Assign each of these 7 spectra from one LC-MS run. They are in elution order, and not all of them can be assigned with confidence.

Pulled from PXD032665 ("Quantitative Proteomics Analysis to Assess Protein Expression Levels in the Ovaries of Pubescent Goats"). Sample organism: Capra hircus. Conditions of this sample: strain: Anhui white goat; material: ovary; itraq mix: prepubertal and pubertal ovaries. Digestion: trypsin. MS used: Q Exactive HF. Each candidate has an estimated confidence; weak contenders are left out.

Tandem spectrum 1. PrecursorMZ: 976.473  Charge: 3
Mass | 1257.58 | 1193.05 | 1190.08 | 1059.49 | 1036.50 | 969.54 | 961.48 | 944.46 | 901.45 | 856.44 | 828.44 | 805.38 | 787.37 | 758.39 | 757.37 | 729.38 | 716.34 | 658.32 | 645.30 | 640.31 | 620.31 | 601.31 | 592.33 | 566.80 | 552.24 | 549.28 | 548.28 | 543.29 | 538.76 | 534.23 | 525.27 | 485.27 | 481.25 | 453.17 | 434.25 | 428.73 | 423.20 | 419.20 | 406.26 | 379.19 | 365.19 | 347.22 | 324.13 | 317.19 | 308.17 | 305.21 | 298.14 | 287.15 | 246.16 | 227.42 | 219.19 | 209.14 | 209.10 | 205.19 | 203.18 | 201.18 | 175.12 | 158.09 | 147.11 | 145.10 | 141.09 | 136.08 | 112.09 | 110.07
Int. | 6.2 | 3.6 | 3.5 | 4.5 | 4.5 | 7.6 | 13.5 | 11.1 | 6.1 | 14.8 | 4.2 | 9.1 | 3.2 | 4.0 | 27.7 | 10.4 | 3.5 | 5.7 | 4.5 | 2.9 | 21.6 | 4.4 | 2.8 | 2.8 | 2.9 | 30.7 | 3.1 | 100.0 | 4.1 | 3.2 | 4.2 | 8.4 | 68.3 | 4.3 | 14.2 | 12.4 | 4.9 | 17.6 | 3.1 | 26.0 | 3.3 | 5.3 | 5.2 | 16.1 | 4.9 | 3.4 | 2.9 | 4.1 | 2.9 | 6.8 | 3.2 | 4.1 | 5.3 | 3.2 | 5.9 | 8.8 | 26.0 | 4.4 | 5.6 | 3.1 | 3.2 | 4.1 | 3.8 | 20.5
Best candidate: (itraq8)-EDAHVLYSSEAFPTN(deam)FRDPEAAR, secure, 99%
Calculated mass: 2926.4040 Da | Explained intensity: 84% | Organism: Capra hircus | Neutral mass: 2926.397 Da
Assignments: 110.07: imm(H), 112.09: imm(R-17), 136.08: imm(Y), 158.09: y1-17, 175.12: y1, 209.10: int AH, 246.16: y2, 298.14: int PEA, 308.17: int AHV, 317.19: y3, 324.13: int DAH, 379.19: b4^2+, 406.26: a1, 419.20: int N(deam)FR, 423.20: int DAHV, 428.73: b5^2+, 434.25: b1, 481.25: y8^2+, 485.27: b6^2+, 525.27: y5-18, 534.23: int N(deam)FRD, 538.76: y9^2+, 543.29: y5, 549.28: b2, 566.80: b7^2+, 592.33: a3, 601.31: b8-18^2+, 620.31: b3, 640.31: y6-18, 658.32: y6, 729.38: a4, 757.37: b4, 856.44: b5, 944.46: y8-17, 961.48: y8, 969.54: b6, 1036.50: y18^2+, 1059.49: y9-17, 1190.08: y21^2+, 1193.05: b18^2+, 1257.58: y11-17

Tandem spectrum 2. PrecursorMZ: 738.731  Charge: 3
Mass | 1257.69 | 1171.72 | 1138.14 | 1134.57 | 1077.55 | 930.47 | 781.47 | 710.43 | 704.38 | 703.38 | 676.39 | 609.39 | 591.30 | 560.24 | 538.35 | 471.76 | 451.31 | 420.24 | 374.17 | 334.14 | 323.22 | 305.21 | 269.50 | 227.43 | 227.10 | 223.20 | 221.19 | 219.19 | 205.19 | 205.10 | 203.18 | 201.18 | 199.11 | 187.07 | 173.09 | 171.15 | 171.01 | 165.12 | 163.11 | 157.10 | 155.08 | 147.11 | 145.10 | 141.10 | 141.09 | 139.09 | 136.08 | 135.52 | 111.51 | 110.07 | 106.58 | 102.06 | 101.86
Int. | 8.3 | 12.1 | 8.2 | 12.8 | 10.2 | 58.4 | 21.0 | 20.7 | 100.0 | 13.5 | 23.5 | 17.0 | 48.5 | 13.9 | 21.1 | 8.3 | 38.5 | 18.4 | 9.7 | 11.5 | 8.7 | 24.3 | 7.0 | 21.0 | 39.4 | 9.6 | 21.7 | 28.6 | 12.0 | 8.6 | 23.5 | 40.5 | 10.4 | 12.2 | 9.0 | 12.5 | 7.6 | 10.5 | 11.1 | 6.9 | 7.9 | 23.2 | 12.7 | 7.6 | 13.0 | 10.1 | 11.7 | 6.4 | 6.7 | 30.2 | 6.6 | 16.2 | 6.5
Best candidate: (itraq8)-N(deam)GNLPEFGEAVATASK(itraq8), secure, 98%
Calculated mass: 2213.1789 Da | Explained intensity: 42% | Neutral mass: 2213.171 Da
Assignments: 102.06: imm(E), 305.21: cleaved tag, 420.24: b1, 451.31: y1, 538.35: y2, 591.30: b3, 609.39: y3, 704.38: b4, 710.43: y4, 781.47: y5, 930.47: b6, 1077.55: b7, 1134.57: b8

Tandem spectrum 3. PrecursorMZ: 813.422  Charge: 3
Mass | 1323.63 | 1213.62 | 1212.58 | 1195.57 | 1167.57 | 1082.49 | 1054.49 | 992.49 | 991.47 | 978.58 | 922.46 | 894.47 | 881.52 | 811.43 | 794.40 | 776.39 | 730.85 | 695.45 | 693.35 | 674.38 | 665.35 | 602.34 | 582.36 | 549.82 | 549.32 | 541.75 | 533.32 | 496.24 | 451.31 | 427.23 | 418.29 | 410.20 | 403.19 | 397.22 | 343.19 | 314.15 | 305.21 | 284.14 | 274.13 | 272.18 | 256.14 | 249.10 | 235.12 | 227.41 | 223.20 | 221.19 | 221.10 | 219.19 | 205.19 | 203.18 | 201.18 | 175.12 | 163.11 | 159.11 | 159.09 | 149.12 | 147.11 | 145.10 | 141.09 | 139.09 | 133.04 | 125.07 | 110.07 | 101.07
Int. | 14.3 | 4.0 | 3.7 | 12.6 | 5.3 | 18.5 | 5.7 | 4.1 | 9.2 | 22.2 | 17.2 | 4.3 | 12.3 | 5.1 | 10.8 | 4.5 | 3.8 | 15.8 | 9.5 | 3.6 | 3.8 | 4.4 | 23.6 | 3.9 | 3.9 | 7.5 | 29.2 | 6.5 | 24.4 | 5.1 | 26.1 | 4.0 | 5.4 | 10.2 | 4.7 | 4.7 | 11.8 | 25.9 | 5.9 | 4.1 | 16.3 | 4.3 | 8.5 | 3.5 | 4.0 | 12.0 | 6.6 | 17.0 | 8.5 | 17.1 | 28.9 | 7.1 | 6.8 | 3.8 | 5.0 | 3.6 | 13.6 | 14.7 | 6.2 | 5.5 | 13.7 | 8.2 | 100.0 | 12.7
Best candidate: (itraq8)-LN(deam)C(cam)TQC(cam)LQHPWLMK(itraq8), secure, 99%
Calculated mass: 2437.2530 Da | Explained intensity: 61% | Organism: Capra hircus | Neutral mass: 2437.244 Da
Assignments: 101.07: imm(Q), 110.07: imm(H), 133.04: imm(C(cam)), 159.09: imm(W), 235.12: int HP, 256.14: int PW-28, 284.14: int PW, 397.22: int PWL, 418.29: b1, 451.31: y1, 533.32: b2, 582.36: y2, 693.35: b3, 695.45: y3, 730.85: b9^2+, 776.39: b4-18, 794.40: b4, 881.52: y4, 922.46: b5, 978.58: y5, 1054.49: a6, 1082.49: b6, 1167.57: a7, 1195.57: b7, 1323.63: b8

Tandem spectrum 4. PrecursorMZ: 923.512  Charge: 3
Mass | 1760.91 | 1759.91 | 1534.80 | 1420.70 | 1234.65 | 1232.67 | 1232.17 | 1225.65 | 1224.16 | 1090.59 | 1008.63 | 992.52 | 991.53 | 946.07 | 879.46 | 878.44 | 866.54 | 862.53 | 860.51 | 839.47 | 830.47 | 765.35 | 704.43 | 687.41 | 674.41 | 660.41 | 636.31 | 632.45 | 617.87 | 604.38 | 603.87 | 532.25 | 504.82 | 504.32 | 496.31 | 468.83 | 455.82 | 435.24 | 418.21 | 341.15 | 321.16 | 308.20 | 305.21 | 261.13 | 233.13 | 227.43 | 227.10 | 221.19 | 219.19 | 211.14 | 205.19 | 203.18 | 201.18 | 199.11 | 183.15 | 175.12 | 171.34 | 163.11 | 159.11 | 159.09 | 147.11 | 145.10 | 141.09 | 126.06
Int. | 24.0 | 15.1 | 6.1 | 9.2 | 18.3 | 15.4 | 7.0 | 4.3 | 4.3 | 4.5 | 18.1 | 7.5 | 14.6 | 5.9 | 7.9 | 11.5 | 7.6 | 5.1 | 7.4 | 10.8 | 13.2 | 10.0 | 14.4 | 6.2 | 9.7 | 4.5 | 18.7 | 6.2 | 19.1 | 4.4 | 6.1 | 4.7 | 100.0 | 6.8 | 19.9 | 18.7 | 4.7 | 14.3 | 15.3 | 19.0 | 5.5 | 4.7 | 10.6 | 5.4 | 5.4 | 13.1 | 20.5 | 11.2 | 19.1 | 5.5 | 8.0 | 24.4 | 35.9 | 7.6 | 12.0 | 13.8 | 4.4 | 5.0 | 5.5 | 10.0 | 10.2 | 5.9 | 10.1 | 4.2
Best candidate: (itraq8)-RK(itraq8)DPELWGSVLLESNPYR selected as M+1, secure, 99%
Calculated mass: 2766.5278 Da | Explained intensity: 54% | Neutral mass: 2767.514 Da (M+1 peak)
Assignments: 159.09: imm(W), 175.12: y1, 199.11: int PE-28, 227.10: int PE, 305.21: cleaved tag, 321.16: y2-17, 418.21: y3-17, 435.24: y3, 496.31: b3-17^2+, 504.82: b3^2+, 532.25: y4-17, 617.87: b5^2+, 636.31: y5, 674.41: b6^2+, 765.35: y6, 830.47: b9-18^2+, 839.47: b9^2+, 878.44: y7, 991.53: y8, 1008.63: b3, 1090.59: y9, 1234.65: y11, 1420.70: y12, 1759.91: y15, 1760.91: y15 M+1

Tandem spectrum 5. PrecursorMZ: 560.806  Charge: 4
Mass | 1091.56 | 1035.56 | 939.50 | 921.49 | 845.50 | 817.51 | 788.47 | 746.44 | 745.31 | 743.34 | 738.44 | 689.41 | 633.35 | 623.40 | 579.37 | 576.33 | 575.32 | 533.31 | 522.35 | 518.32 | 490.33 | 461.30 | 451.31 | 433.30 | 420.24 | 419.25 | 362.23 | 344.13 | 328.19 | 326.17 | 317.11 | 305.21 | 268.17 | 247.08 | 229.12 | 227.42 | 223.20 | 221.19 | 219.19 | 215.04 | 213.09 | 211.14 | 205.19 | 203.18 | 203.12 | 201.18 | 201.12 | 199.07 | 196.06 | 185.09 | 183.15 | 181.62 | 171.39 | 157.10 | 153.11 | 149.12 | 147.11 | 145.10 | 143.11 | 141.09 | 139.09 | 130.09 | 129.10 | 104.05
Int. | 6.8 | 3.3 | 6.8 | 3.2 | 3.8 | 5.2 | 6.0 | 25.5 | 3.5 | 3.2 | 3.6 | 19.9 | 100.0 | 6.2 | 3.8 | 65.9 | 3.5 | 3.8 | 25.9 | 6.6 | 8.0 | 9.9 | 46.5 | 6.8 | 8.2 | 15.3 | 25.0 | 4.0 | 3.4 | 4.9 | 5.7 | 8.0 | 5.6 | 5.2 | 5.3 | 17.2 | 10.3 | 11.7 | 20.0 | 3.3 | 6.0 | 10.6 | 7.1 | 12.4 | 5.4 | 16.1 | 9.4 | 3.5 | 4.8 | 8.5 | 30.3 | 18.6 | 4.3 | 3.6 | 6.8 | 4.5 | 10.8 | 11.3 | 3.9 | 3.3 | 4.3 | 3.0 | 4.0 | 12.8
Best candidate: (itraq8)-GVDIVM(cam)DPLGGSDTAK(itraq8), outside chance, 30%; else (itraq8)-GVDIVMD(cam)PLGGSDTAK(itraq8), outside chance, 30%; else (itraq8)-GVD(cam)IVMDPLGGSDTAK(itraq8), outside chance, 15%
The peaks do not settle the modification site.
Neutral mass: 2239.195 Da
Assignments (first sequence): 104.05: imm(M), 268.17: int PLG, 305.21: cleaved tag, 317.11: int GGSD, 362.23: b1, 433.30: a2, 451.31: y1, 461.30: b2, 522.35: y2, 575.32: y9^2+, 576.33: b3, 623.40: y3, 689.41: b4, 738.44: y4, 788.47: b5, 921.49: y7-18, 939.50: y7, 1035.56: y8-17, 1091.56: b7

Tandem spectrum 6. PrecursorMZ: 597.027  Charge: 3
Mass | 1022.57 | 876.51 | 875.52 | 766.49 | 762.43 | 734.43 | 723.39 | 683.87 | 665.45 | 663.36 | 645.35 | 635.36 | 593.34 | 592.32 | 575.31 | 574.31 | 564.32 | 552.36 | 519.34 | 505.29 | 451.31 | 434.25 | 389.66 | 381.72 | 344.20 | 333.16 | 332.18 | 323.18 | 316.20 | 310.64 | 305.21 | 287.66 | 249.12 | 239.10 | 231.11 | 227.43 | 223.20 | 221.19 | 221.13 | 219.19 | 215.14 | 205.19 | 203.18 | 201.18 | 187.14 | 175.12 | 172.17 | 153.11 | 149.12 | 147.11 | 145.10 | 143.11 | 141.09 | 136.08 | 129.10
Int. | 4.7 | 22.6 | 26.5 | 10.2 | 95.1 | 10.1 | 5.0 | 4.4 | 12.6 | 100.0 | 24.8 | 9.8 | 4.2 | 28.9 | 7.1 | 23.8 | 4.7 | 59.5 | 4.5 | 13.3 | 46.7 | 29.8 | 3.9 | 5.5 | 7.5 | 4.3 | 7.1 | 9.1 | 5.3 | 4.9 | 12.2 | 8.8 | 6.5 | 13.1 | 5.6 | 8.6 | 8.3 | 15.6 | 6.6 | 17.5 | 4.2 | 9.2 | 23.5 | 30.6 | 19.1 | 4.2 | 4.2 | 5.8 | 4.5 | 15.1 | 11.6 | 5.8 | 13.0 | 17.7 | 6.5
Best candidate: (itraq8)-EASAVLFTITK(itraq8) selected as M+1, secure, 99%
Calculated mass: 1787.0654 Da | Explained intensity: 63% | Organism: Capra hircus | Neutral mass: 1788.059 Da (M+1 peak)
Assignments: 187.14: int TI-28, 215.14: int TI, 221.13: int FT-28, 231.11: int FT-18, 249.12: int FT, 305.21: cleaved tag, 434.25: b1, 451.31: y1, 505.29: b2, 552.36: y2, 564.32: a3, 574.31: b3-18, 592.32: b3, 635.36: a4, 645.35: b4-18, 663.36: b4, 665.45: y3, 734.43: a5, 762.43: b5, 766.49: y4, 875.52: b6, 1022.57: b7

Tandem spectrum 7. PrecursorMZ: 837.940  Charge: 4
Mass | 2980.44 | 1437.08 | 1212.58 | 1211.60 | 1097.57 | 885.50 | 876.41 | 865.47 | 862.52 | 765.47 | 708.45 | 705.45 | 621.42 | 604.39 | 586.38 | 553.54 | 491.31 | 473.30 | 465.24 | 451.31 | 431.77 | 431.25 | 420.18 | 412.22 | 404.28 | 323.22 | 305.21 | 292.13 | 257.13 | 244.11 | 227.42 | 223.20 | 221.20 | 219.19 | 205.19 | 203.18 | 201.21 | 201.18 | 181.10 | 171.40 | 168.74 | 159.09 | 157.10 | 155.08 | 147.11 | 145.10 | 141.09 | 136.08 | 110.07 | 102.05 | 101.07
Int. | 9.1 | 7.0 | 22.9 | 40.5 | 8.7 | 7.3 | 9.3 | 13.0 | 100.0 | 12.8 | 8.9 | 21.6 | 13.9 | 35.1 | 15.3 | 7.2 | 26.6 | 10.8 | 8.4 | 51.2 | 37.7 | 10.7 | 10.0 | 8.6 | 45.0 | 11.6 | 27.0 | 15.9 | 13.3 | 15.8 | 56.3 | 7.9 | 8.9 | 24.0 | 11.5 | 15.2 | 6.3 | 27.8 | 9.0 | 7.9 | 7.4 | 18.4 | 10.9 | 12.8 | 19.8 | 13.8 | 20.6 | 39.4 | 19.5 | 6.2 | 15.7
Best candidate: (itraq8)-VSITC(cam)SGSNIGSSGVGWYQQLPGSGLK(itraq8) selected as M+1, favoured, 65%; else (itraq8)-VSITC(cam)SGSN(deam)IGSSGVGWYQQLPGSGLK(itraq8), outside chance, 15%
The extra dalton could be deamidation or an isotope peak.
Organism: Capra hircus | Neutral mass: 3347.731 Da (M+1 peak)
Assignments (first sequence): 101.07: imm(Q), 136.08: imm(Y), 155.08: int PG, 157.10: int GV, 159.09: imm(W), 257.13: int QQ, 305.21: cleaved tag, 404.28: b1, 420.18: int YQQ, 431.77: y6^2+, 451.31: y1, 473.30: b2-18, 491.31: b2, 586.38: b3-18, 604.39: b3, 621.42: y3, 705.45: b4, 708.45: y4, 765.47: y5, 862.52: y6, 865.47: b5